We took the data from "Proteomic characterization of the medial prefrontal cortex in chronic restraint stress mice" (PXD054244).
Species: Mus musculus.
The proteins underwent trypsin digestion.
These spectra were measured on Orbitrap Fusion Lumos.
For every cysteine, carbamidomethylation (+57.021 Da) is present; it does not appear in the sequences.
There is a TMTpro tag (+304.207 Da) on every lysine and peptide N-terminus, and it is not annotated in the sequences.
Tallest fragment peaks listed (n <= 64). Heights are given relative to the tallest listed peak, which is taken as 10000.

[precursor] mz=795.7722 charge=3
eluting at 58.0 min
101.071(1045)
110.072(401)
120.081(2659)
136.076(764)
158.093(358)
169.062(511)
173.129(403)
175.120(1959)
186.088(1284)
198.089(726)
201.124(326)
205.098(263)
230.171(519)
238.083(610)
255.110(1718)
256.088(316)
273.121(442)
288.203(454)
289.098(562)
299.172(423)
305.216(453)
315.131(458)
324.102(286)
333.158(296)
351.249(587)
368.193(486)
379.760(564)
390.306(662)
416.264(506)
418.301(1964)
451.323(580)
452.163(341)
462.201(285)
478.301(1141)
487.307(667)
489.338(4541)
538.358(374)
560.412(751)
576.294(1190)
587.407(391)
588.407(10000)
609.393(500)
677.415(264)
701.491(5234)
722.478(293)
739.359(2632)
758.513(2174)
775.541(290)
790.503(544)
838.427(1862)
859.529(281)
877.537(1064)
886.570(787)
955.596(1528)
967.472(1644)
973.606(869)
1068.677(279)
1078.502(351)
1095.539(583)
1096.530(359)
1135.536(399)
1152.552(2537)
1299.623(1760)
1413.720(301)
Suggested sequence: IAVIGQSLFGQEVYCQLR
Posterior probability: 0.99
Other possibilities: none
Calculated monoisotopic mass: 2384.2847 Da
Matched intensity: 83%
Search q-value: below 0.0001
Protein match: Cytosolic 10-formyltetrahydrofolate dehydrogenase (Aldh1l1, Q8R0Y6)
Protein positions: 3-20
Protein's organism: Mus musculus
Peak annotations:
y1 175.120
y2 288.203
y3 416.264
y4 576.294
y5 739.359
y6 838.427
y7 967.472
y8 1095.539
y9 1152.552
y10 1299.623
b1 418.301
b2 489.338
b3 588.407
b4 701.491
b5 758.513
b6 886.570
b7 973.606
y1-NH3 158.093
y8-NH3 1078.502
y9-NH3 1135.536
b7-H2O 955.596
b8-H2O 1068.677
a1 390.306
a3 560.412
int(SL-CO) 173.129
int(GQ) 186.088
int(SL) 201.124
int(FG) 205.098
int(GQS-H2O) 255.110
int(GQS) 273.121
int(CQ) 289.098
int(IGQ) 299.172
int(GQE) 315.131
int(YC) 324.102
int(FGQ) 333.158
int(YCQ) 452.163
int(FGQE) 462.201
immonium Q 101.071
immonium F 120.081
immonium Y 136.076
whole tag 305.216
Further peaks fit a co-eluting peptide: TLASLSPETSLFIIASK, charge 3, m/z 796.14; its peaks: y1 451.323, y2 538.358, y3 609.393, b4 677.415, y4 722.478, b5 790.503, b6 877.537